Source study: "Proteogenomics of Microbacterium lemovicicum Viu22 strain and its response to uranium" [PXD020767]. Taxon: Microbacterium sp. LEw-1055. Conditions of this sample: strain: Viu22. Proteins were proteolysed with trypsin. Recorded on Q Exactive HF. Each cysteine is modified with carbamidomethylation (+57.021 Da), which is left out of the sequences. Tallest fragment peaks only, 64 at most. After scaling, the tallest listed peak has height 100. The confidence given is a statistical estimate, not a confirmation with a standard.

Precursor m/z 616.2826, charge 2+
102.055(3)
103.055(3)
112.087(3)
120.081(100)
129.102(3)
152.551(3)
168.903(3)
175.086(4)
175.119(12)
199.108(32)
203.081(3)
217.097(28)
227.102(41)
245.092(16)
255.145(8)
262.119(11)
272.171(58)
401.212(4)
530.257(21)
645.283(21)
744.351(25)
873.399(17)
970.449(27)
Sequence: FNPEVDEEPR (confidence 99%)
Modified residues: none; Chemical formula: C53H78N14O20; Error: -0.8 ppm; Cleavages seen: 8 of 9; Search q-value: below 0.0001
Annotated peaks: 102.06 = imm E, 112.09 = imm R-NH3, 120.08 = imm F, 175.12 = y1, 199.11 = int. PE-CO, 227.10 = int. PE, 245.09 = b2-NH3, 255.15 = y2-NH3, 262.12 = b2, 272.17 = y2, 401.21 = y3, 530.26 = y4, 645.28 = y5, 744.35 = y6, 873.40 = y7, 970.45 = y8